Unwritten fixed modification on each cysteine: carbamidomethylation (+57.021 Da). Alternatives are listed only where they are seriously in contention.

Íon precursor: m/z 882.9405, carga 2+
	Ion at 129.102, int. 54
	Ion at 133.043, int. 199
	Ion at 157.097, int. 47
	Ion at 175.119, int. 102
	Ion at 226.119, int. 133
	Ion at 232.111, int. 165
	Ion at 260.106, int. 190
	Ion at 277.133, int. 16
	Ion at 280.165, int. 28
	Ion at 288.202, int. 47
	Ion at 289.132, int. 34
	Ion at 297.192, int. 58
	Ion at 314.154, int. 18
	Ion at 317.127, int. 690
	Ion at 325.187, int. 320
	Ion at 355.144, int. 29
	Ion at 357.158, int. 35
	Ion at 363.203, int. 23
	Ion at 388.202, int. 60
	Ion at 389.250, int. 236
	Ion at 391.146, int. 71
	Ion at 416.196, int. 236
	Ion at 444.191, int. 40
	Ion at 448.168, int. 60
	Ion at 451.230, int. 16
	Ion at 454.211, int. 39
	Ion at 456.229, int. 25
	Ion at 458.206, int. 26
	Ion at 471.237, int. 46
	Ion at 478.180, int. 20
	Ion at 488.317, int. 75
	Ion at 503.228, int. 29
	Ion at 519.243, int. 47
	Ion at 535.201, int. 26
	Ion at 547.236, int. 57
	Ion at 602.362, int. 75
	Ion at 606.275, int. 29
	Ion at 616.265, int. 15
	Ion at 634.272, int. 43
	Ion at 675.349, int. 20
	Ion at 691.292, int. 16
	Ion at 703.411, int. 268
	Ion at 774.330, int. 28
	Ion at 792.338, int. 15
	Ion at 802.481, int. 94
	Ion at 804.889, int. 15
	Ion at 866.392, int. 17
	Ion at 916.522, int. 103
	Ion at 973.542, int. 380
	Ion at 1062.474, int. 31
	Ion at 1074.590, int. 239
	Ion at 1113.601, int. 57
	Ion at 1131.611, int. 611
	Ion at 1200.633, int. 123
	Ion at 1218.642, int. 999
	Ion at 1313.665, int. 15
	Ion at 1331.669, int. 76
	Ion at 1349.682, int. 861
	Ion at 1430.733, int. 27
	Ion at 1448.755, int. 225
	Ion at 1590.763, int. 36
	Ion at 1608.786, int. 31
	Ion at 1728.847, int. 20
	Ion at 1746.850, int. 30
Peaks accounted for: 175.119: y1; 288.202: y2; 389.250: y3; 488.317: y4; 602.362: y5; 703.411: y6; 802.481: y7; 916.522: y8; 973.542: y9; 1074.590: y10; 1131.611: y11; 1218.642: y12; 1349.682: y13; 675.349: y13 2+; 1448.755: y14; 1608.786: y15; 804.889: y15 2+; 157.097: b2; 317.127: b3; 416.196: b4; 547.236: b5; 634.272: b6; 691.292: b7; 792.338: b8; 1062.474: b11; 1590.763: b16; 1113.601: y11-H2O; 1200.633: y12-H2O; 1331.669: y13-H2O; 1430.733: y14-H2O; 774.330: b8-H2O; 129.102: a2; 289.132: a3; 388.202: a4; 519.243: a5; 606.275: a6; 232.111: int VC-CO; 260.106: int VC; 391.146: int CVM; 478.180: int CVMS; 133.043: imm. C(cam)
Candidate sequences:
* GVCVMSGTGNVTNVTIR (prob. 0.99)
Mods: only the fixed ones; Molecular formula: C71H125N23O25S2; Calculated monoisotopic mass: 1763.8658 Da; Precursor mass error: +0.3 ppm; Cleavages seen: 15 of 16; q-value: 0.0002; Taxon: Arabidopsis thaliana; Observed mass: 1763.866 Da; Order not fixed by the main ion series: G1-V2

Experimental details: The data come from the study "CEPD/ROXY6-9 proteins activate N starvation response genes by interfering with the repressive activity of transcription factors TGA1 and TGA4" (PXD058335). The biological material was derived from Arabidopsis thaliana. Sample conditions: strain: Col-0; material: root; treatment: biotin 150 µM, 1 h; extract: streptavidin pull-down of biotinylated proteins. The proteins underwent trypsin digestion. Source instrument: Q Exactive HF. These are deconvoluted peaks, so an ion of higher charge, the precursor included, can appear at its 1+ m/z.